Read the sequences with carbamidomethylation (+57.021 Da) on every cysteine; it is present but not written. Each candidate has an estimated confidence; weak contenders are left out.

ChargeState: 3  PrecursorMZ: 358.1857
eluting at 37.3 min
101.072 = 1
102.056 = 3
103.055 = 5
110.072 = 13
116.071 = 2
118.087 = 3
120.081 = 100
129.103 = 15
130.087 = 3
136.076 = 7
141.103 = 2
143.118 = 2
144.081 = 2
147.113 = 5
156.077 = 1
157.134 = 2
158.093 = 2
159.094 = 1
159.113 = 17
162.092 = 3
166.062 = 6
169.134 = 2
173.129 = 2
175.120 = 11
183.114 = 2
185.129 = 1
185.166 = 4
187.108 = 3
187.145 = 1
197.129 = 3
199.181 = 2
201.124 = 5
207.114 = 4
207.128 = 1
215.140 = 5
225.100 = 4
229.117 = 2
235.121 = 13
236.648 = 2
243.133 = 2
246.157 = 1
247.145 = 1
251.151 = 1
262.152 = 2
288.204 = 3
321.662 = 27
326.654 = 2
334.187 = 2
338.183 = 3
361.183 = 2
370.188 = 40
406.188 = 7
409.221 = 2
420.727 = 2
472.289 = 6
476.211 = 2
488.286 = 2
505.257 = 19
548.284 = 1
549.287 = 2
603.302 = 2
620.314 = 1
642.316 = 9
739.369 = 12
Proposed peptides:
* FSVPHVCAR	confident, 99%
Mass error: +6.4 ppm; Matched intensity: 69%; Cleavages seen: 6 of 8; Protein match: Protein transport protein Sec16A (SEC16A, O15027); Location: 1445-1453; Protein's organism: Homo sapiens; Measured neutral mass: 1071.535 Da
Labelled peaks: y1 = 175.120, y2 = 246.157, y3 = 406.188, y4 = 505.257, y5 = 642.316, y5^2+ = 321.662, y6 = 739.369, y6^2+ = 370.188, y1-17 = 158.093, a2 = 207.114, int(SV-28) = 159.113, int(VP-28) = 169.134, int(SV) = 187.108, int(VP) = 197.129, int(PH) = 235.121, int(VPH) = 334.187, immonium H = 110.072, immonium F = 120.081

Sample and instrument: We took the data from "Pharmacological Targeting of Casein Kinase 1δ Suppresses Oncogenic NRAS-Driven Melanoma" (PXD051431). Species sampled: Homo sapiens. FLAG-S tandem affinity purification (anti-FLAG gel, 3xFLAG elution, S-protein agarose), on-bead reduction, alkylation, trypsin digestion, C18 desalting; EASY-nLC 1200 with Orbitrap mass spectrometer, MaxQuant search against human UniProt. Recorded for this sample: strain: SK-MEL-103; material: cells; treatment: bait: FLAG-S-NRAS Q61R; extract: tandem affinity purification (anti-FLAG then S-protein). For digestion, trypsin was used. The instrument was Q Exactive, and the fragmentation method was HCD.